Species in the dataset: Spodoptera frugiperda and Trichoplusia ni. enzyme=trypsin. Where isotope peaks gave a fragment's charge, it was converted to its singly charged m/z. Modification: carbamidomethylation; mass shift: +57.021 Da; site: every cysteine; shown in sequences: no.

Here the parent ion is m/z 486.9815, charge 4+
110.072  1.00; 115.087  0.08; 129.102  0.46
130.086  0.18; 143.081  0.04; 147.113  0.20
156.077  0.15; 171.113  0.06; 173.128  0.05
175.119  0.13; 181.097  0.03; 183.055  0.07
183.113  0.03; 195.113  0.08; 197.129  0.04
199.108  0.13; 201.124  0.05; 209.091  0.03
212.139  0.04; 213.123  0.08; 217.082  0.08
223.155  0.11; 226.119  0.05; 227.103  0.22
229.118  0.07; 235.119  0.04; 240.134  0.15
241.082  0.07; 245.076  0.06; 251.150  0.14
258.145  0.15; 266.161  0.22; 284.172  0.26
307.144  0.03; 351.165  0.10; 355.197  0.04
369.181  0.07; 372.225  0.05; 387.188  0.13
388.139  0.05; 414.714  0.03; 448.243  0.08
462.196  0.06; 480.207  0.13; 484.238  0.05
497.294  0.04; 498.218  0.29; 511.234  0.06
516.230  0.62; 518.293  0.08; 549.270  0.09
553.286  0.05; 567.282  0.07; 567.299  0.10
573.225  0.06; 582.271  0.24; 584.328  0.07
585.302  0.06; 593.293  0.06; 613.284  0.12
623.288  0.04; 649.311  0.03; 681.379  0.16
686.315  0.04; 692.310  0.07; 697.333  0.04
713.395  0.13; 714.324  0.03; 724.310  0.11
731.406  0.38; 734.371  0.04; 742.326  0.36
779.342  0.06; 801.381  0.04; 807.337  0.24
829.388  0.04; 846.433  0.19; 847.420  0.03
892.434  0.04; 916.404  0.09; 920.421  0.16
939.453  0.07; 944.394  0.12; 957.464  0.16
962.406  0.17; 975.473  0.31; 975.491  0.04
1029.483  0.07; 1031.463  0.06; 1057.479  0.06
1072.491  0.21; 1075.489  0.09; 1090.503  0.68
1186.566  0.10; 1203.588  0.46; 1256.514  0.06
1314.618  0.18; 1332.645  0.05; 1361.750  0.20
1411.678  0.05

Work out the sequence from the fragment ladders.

The neutral mass is 1943.897 Da for the 4+ precursor at m/z 486.9815.

y-ion ladder, read starting at the C-terminus, from H2O plus a proton (19.018):
y1 147.113: +128.095 = K
y2 284.172: +137.059 = H
y? 731.406: +447.234 = an unread stretch
y? 846.433: +115.027 = D
y? 975.473: +129.040 = E
y? 1090.503: +115.030 = D
y? 1203.588: +113.085 = L/I
Difference between MH+ and the last y ion: 741.32 = an unread stretch

The b ladder begins at 1.007 (a proton) and is read from the N-terminus:
b2 258.145: +257.138 = possibly E + K, or R + T (order not shown)
b3 387.188: +129.043 = E
b4 516.230: +129.042 = E
b5 613.284: +97.054 = P
b6 742.326: +129.042 = E

Partial sequence: [gap 257.138]EEPELDED[gap 447.234]HK. Leu and Ile weigh the same, so both are written L.

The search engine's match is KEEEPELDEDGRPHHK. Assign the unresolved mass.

KE accounts for the 257.138 gap (calc. 257.138).
GRPH accounts for the 447.234 gap (calc. 447.234).
Its calculated mass is 1943.897 Da, and the precursor gives 1943.897.

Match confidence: 99%
Fragment matches:
147.113  y1
284.172  y2
731.406  y6
846.433  y7
975.473  y8
1090.503  y9
1203.588  y10
258.145  b2
387.188  b3
516.230  b4
613.284  b5
307.144  b5++
742.326  b6
714.324  b12++
129.102  y1-H2O
130.086  y1-NH3
266.161  y2-H2O
414.714  y7-H2O++
957.464  y8-H2O
1072.491  y9-H2O
1186.566  y10-NH3
593.293  y10-H2O++
1314.618  y11-H2O
1411.678  y12-H2O
240.134  b2-H2O
369.181  b3-H2O
498.218  b4-H2O
724.310  b6-H2O
199.108  EP-CO internal
201.124  LD-CO internal
209.091  EP-H2O internal
217.082  DE-CO internal
227.103  EP internal
229.118  LD internal
235.119  PH internal
245.076  DE internal
448.243  GRPH internal
110.072  H immonium